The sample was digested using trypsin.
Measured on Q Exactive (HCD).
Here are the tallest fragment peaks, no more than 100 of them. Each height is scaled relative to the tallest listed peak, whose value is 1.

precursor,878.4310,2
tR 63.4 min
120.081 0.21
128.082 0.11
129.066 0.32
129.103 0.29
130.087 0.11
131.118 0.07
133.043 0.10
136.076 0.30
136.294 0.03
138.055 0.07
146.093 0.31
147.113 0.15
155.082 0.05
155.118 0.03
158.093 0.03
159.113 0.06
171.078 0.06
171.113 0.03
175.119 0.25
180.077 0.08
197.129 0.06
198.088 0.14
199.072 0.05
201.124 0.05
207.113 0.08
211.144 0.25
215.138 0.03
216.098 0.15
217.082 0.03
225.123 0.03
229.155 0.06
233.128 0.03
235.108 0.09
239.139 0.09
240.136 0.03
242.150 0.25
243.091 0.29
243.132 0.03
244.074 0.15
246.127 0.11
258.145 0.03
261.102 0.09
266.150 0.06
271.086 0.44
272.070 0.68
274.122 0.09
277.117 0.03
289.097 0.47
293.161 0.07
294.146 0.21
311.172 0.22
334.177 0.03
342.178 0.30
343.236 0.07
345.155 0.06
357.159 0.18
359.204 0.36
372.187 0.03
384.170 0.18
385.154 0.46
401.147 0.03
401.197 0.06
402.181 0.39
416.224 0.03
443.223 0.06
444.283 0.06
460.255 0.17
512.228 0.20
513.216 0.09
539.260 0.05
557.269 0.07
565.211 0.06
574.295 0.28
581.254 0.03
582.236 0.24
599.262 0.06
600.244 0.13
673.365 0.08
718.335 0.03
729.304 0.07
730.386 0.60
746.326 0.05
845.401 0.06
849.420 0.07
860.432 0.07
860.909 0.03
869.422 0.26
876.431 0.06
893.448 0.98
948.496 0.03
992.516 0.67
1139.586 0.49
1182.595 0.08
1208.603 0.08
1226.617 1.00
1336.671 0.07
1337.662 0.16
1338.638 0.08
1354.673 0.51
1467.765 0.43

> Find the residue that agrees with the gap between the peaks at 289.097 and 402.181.
Delta = 113.084; match: leucine or isoleucine (L/I) (residue mass 113.084).

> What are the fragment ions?
120.081 (immonium F); 133.043 (immonium C(cam)); 136.076 (immonium Y); 158.093 (y1-17); 175.119 (y1); 198.088 (int. QS-18); 207.113 (int. SF-28); 216.098 (int. QS); 235.108 (int. SF); 242.150 (int. LQ); 246.127 (int. C[Carbamidomethyl]L-28); 261.102 (a2); 271.086 (b2-18); 272.070 (b2-17); 274.122 (int. C[Carbamidomethyl]L); 289.097 (b2); 334.177 (int. SFV); 342.178 (y3-17); 359.204 (y3); 372.187 (int. GVNT); 384.170 (b3-18); 385.154 (b3-17); 402.181 (b3); 443.223 (y4-17); 460.255 (y4); 512.228 (b4-18); 513.216 (b4-17); 557.269 (y5-17); 574.295 (y5); 599.262 (b5-18); 600.244 (b5-17); 673.365 (y6); 730.386 (y7); 746.326 (b6-18); 845.401 (b7-18); 869.422 (parent-18^2); 893.448 (y8); 992.516 (y9); 1139.586 (y10); 1208.603 (y11-18); 1226.617 (y11); 1336.671 (y12-18); 1337.662 (y12-17); 1354.673 (y12); 1467.765 (y13)

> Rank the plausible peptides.
QC[Carbamidomethyl]LQSFVYGVNTPSR (very high, 99%)

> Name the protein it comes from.
Anaerobic ribonucleoside-triphosphate reductase (nrdD, Q73N25), residues 282 to 296.